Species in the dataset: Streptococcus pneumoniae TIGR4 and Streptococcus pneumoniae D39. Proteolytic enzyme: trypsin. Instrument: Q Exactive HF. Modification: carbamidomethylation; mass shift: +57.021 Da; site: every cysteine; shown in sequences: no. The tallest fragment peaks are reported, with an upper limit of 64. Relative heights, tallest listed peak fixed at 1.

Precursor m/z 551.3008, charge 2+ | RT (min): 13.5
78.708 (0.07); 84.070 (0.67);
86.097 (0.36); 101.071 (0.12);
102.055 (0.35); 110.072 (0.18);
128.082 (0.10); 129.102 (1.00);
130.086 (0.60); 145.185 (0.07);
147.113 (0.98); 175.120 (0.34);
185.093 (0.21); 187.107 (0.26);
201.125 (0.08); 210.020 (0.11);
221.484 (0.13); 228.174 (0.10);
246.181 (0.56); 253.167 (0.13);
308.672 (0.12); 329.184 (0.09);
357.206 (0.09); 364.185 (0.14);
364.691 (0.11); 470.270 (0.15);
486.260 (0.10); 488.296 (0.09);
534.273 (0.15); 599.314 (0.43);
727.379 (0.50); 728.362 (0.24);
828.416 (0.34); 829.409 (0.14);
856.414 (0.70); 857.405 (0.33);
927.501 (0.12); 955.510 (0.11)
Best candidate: IREAEQEVK
Reliability: 98%
Next best: none close
Modified residues: none
Elemental formula: C46H80N14O17
Calculated monoisotopic mass: 1100.5826 Da
Precursor error: +4.0 ppm
Explained intensity: 62%
Protein match: Ribonuclease Y (rny, Q04J36)
Precursor neutral mass: 1100.587 Da
Order not shown by the fragments: I1-A4
Identified fragments:
78.708 (0.07) <n/a>; 84.070 (0.67) <n/a>;
86.097 (0.36) <imm L/I>; 101.071 (0.12) <imm Q>;
102.055 (0.35) <imm E>; 110.072 (0.18) <n/a>;
128.082 (0.10) <n/a>; 129.102 (1.00) <y1-H2O>;
130.086 (0.60) <y1-NH3>; 145.185 (0.07) <n/a>;
147.113 (0.98) <y1>; 175.120 (0.34) <n/a>;
185.093 (0.21) <n/a>; 187.107 (0.26) <n/a>;
201.125 (0.08) <n/a>; 210.020 (0.11) <n/a>;
221.484 (0.13) <n/a>; 228.174 (0.10) <n/a>;
246.181 (0.56) <y2>; 253.167 (0.13) <b2-NH3>;
308.672 (0.12) <n/a>; 329.184 (0.09) <n/a>;
357.206 (0.09) <n/a>; 364.185 (0.14) <b6 2+>;
364.691 (0.11) <n/a>; 470.270 (0.15) <b4>;
486.260 (0.10) <y4-NH3>; 488.296 (0.09) <n/a>;
534.273 (0.15) <n/a>; 599.314 (0.43) <b5>;
727.379 (0.50) <b6>; 728.362 (0.24) <n/a>;
828.416 (0.34) <a7>; 829.409 (0.14) <n/a>;
856.414 (0.70) <b7>; 857.405 (0.33) <n/a>;
927.501 (0.12) <n/a>; 955.510 (0.11) <n/a>